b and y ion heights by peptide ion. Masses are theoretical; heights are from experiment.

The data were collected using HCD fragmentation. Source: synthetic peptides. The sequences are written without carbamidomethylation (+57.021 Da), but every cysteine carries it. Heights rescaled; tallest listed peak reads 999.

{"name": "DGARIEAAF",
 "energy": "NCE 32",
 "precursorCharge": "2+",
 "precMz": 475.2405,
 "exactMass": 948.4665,
 "mzs": [166.086, 173.056, 237.123, 244.093, 308.160, 321.664, 357.182, 400.194, 513.278, 642.321, 706.388, 713.358, 777.425, 784.395],
 "intensities": [999, 40, 140, 20, 20, 20, 30, 90, 50, 460, 30, 699, 20, 619],
 "ion": ["y1", "b2", "y2", "b3", "y3", "b6 2+", "b7 2+", "b4", "b5", "b6", "y6", "b7", "y7", "b8"]}

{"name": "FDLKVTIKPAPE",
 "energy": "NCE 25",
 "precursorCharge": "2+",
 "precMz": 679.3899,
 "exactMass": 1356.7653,
 "mzs": [148.060, 245.113, 263.103, 316.150, 376.187, 413.203, 491.800, 504.282, 521.818, 541.298, 548.342, 557.337, 603.350, 605.856, 654.382, 704.398, 755.430, 817.482, 854.498, 945.577, 982.593, 1042.630, 1095.677, 1113.667],
 "intensities": [50, 929, 140, 30, 130, 340, 230, 150, 30, 260, 999, 80, 420, 130, 140, 120, 619, 220, 719, 170, 120, 30, 40, 470],
 "ion": ["y1", "y2", "b2", "y3", "b3", "y4", "y9 2+", "b4", "b9 2+", "y5", "y10 2+", "b10 2+", "b5", "y11 2+", "y6", "b6", "y7", "b7", "y8", "b8", "y9", "b9", "y10", "b10"]}

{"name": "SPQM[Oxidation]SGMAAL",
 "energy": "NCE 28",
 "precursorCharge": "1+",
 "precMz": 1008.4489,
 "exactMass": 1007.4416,
 "mzs": [185.092, 313.151, 460.186, 547.218, 604.240, 696.305, 735.280, 806.317, 824.364, 877.354, 921.417],
 "intensities": [50, 170, 829, 390, 330, 160, 659, 999, 120, 769, 160],
 "ion": ["b2", "b3", "b4", "b5", "b6", "y7", "b7", "b8", "y8", "b9", "y9"]}

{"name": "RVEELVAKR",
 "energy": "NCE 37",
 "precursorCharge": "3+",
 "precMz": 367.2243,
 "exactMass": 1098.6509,
 "mzs": [175.119, 237.163, 256.177, 303.214, 374.251, 385.219, 473.319, 514.262, 586.404, 627.346],
 "intensities": [999, 40, 120, 130, 589, 400, 320, 919, 60, 190],
 "ion": ["y1", "y4 2+", "b2", "y2", "y3", "b3", "y4", "b4", "y5", "b5"]}

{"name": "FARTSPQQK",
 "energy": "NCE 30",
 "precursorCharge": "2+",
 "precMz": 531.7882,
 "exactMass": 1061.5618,
 "mzs": [147.113, 219.113, 275.171, 330.677, 375.214, 394.706, 422.735, 458.254, 458.735, 476.262, 500.283, 563.294, 587.315, 660.346, 688.362, 788.405, 915.501, 916.464],
 "intensities": [500, 50, 270, 120, 90, 330, 30, 40, 150, 40, 190, 480, 30, 40, 70, 999, 20, 440],
 "ion": ["y1", "b2", "y2", "b6 2+", "b3", "b7 2+", "y7 2+", "y8 2+", "b8 2+", "b4", "y4", "b5", "y5", "b6", "y6", "b7", "y8", "b8"]}

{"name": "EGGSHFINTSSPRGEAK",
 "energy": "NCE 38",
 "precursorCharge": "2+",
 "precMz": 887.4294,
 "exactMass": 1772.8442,
 "mzs": [147.113, 218.150, 468.184, 615.252, 657.368, 722.371, 728.336, 744.400, 814.377, 822.908, 831.432, 932.480, 1046.522, 1159.607, 1306.675],
 "intensities": [40, 50, 470, 549, 180, 100, 180, 100, 130, 30, 270, 410, 939, 999, 669],
 "ion": ["y1", "y2", "b5", "b6", "y6", "y13 2+", "b7", "y7", "b16 2+", "y16 2+", "y8", "y9", "y10", "y11", "y12"]}

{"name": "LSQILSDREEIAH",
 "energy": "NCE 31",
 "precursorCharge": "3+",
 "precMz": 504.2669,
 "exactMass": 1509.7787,
 "mzs": [156.077, 201.123, 227.114, 329.182, 340.198, 377.696, 435.209, 442.266, 469.241, 478.725, 535.267, 591.809, 655.839, 699.355, 754.384, 869.411, 956.443, 1069.527, 1171.595, 1182.611],
 "intensities": [999, 210, 290, 150, 40, 40, 30, 40, 10, 350, 599, 519, 410, 819, 40, 20, 110, 120, 60, 30],
 "ion": ["y1", "b2", "y2", "b3", "y3", "y6 2+", "y7 2+", "b4", "y4", "y8 2+", "y9 2+", "y10 2+", "y11 2+", "y12 2+", "y6", "y7", "y8", "y9", "b10", "y10"]}

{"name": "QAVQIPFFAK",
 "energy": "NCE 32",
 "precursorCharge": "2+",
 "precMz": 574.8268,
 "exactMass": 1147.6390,
 "mzs": [147.113, 200.103, 218.150, 299.171, 305.173, 365.218, 427.230, 512.287, 609.340, 722.424, 850.482, 949.551, 1020.588],
 "intensities": [110, 170, 120, 220, 40, 170, 20, 50, 999, 250, 150, 190, 50],
 "ion": ["y1", "b2", "y2", "b3", "y5 2+", "y3", "b4", "y4", "y5", "y6", "y7", "y8", "y9"]}

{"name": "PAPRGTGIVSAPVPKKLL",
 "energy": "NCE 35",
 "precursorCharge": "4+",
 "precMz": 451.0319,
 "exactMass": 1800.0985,
 "mzs": [132.102, 169.097, 245.186, 290.664, 299.718, 319.174, 373.281, 375.716, 397.779, 425.251, 433.297, 468.767, 476.813, 501.376, 504.285, 526.347, 545.010, 580.320, 598.429, 637.342, 697.497, 750.426, 794.550, 849.494, 865.587, 936.526, 952.619, 1007.563],
 "intensities": [105, 325, 46, 12, 267, 70, 349, 500, 139, 372, 23, 534, 35, 128, 116, 23, 12, 12, 999, 209, 70, 627, 116, 105, 12, 58, 23, 81],
 "ion": ["y1", "b2", "y2", "b6 2+", "y5 2+", "b7 2+", "y3", "b8 2+", "y7 2+", "b9 2+", "y8 2+", "b10 2+", "y9 2+", "y4", "b11 2+", "y10 2+", "y16 3+", "b6", "y5", "b7", "y6", "b8", "y7", "b9", "y8", "b10", "y9", "b11"]}

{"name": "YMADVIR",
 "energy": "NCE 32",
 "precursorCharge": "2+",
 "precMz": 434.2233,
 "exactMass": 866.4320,
 "mzs": [175.119, 288.203, 295.111, 387.271, 502.298, 573.336, 704.376],
 "intensities": [180, 40, 60, 380, 170, 999, 410],
 "ion": ["y1", "y2", "b2", "y3", "y4", "y5", "y6"]}